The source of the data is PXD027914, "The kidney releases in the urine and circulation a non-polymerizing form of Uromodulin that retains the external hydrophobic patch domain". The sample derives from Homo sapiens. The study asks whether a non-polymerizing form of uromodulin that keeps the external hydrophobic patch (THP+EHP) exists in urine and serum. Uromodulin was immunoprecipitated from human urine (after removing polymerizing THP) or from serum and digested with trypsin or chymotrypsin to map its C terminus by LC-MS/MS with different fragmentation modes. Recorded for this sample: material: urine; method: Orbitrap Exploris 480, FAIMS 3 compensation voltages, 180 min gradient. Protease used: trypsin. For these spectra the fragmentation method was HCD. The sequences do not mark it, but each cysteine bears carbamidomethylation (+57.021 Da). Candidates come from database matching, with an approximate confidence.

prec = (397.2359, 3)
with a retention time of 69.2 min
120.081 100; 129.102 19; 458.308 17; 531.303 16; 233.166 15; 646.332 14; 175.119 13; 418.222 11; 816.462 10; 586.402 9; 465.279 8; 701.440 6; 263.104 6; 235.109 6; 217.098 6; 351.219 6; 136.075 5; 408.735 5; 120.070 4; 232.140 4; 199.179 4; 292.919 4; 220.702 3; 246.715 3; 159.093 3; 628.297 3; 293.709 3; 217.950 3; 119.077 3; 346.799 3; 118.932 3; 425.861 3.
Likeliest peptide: FIIDDKGILR
Confidence: confident
Other candidates: none close
Elemental formula: C55H92N14O15
Calculated mass: 1188.6867 Da
Error: -0.7 ppm
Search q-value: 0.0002
Order not fixed by the main ion series: F1-I2, G7-L9
Assigned peaks: imm F at 120.081 | y4 at 458.308 | a2 at 233.166 | y1 at 175.119 | y7 at 816.462 | y5 at 586.402 | y8 2+ at 465.279 | y6 at 701.440 | y6 2+ at 351.219 | y7 2+ at 408.735 | y5 2+ at 293.709